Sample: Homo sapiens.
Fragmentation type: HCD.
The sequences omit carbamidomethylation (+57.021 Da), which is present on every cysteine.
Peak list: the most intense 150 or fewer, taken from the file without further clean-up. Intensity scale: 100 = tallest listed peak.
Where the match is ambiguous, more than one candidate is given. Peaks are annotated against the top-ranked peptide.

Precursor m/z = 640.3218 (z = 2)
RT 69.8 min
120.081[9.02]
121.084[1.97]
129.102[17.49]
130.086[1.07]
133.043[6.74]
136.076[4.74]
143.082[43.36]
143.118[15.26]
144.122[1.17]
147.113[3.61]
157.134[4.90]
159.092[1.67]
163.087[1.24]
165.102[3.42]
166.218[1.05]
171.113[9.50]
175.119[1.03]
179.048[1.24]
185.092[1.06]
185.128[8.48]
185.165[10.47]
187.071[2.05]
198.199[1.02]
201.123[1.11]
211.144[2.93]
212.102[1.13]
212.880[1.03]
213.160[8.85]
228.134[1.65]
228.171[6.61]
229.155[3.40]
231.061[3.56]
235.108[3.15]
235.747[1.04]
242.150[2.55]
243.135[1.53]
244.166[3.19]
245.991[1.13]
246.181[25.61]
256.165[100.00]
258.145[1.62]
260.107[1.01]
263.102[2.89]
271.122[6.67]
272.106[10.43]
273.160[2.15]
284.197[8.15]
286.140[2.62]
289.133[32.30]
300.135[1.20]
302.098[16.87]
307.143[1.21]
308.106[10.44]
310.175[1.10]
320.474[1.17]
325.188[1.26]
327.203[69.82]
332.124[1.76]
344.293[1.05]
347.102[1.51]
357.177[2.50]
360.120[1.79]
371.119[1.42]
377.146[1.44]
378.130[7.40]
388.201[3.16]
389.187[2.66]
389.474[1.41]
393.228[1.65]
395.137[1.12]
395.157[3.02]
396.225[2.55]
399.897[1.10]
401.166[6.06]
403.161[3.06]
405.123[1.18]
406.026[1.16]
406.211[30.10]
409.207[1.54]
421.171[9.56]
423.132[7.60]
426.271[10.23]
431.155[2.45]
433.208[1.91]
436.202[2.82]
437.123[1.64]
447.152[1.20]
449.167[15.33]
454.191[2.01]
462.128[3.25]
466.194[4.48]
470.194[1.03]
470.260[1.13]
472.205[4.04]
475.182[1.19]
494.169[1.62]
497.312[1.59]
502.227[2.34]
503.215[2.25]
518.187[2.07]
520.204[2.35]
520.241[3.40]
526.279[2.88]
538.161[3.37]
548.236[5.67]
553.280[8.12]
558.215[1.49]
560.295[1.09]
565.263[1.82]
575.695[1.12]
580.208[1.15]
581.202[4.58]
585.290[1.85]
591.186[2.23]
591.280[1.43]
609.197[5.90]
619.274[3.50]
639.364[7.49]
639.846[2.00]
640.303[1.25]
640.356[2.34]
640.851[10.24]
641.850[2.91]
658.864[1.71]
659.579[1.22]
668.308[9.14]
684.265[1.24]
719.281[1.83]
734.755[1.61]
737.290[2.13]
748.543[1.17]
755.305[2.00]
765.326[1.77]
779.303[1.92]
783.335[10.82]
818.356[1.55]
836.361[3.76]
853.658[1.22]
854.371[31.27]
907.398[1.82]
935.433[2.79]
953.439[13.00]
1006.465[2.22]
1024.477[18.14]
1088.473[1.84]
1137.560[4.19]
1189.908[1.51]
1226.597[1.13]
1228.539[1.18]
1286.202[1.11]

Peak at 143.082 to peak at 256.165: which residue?
Difference 113.083, in line with leucine or isoleucine (L/I) (residue mass 113.084).

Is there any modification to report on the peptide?
Yep: carbamylation on the N-terminus.

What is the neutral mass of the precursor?
Take the m/z, subtract 1.00728, multiply what remains by 2, and you get 1278.629 Da.

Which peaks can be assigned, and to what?
y2+ = 246.181; y3+ = 406.211; y4+ = 553.280; y5+ = 668.308; y6+ = 783.335; y7+ = 854.371; y8+ = 953.439; y9+ = 1024.477; y10+ = 1137.560; b1+ = 143.082; b2+ = 256.165; b3+ = 327.203; b4+ = 426.271; b5+ = 497.312; y2-NH3+ = 229.155; y3-H2O+ = 388.201; y3-NH3+ = 389.187; y6-H2O+ = 765.326; y7-H2O+ = 836.361; y8-H2O+ = 935.433; y9-H2O+ = 1006.465; a2+ = 228.171; AV-CO internal = 143.118; IA-CO internal = 157.134; AV internal = 171.113; IA internal = 185.128; AD internal = 187.071; DD internal = 231.061; DF-CO internal = 235.108; AVA internal = 242.150; DF internal = 263.102; IAV internal = 284.197; VAD internal = 286.140; CK internal = 289.133; ADD internal = 302.098; FC internal = 308.106; AVAD internal = 357.177; DDF internal = 378.130; VADD internal = 401.166; DFC internal = 423.132; FCK internal = 436.202; ADDF internal = 449.167; DDFC internal = 538.161; immonium F = 120.081; immonium C(cam) = 133.043; immonium F isotope = 121.084; AV-CO internal isotope = 144.122

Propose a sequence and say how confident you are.
(+43.01)-VIAVADDFCKV
Assignment confidence: 99%
Alternative assignments: nothing close

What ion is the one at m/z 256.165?
m/z: 256.165 | Ion: b2+ | Description: the first 2 residues (VI), charge 1+

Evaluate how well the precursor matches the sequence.
We calculate m/z 640.3212, so the error is +1.0 ppm.